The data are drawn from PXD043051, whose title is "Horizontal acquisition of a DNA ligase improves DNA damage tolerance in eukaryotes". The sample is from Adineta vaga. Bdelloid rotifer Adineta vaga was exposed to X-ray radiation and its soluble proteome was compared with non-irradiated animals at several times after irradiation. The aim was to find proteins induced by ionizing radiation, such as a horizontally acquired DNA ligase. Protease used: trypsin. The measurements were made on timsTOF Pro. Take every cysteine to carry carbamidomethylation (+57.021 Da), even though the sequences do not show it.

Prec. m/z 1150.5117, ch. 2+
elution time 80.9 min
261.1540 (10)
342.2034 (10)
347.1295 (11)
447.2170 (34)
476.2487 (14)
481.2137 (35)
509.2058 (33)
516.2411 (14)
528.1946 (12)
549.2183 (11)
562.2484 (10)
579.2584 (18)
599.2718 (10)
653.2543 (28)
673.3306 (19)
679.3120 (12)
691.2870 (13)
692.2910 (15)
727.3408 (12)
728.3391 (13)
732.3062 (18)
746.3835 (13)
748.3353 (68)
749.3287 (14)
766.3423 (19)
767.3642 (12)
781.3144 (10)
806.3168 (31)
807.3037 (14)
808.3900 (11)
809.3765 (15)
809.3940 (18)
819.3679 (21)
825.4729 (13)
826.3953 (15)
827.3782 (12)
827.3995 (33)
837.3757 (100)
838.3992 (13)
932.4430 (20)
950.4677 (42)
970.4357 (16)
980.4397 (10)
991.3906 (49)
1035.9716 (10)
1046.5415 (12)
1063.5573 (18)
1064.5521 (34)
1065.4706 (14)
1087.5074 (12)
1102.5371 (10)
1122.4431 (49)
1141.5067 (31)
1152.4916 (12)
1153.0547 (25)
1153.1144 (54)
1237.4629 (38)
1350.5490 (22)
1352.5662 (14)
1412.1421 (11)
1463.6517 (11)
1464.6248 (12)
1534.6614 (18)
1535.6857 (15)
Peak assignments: y4 447.2170 | y5 562.2484 | y6 691.2870 | y7 806.3168 | y9 991.3906 | y10 1122.4431 | y11 1237.4629 | y12 1350.5490 | y13 1463.6517 | y13++ 732.3062 | y14 1534.6614 | b4 509.2058 | b6 653.2543 | b7 766.3423 | b8 837.3757 | b9 950.4677 | b10 1063.5573 | b7-H2O 748.3353 | b8-H2O 819.3679 | b9-H2O 932.4430 | a4 481.2137 | parent-H2O++ 1141.5067 | int LID 342.2034
Proposed peptide: MTEFGSLALIDMGQDEDENGK 99%
Modified residues: none
Monoisotopic mass: 2298.9984 Da
Precursor error: +4.5 ppm
Bond coverage: 12 of 20
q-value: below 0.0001
Neutral mass: 2299.009 Da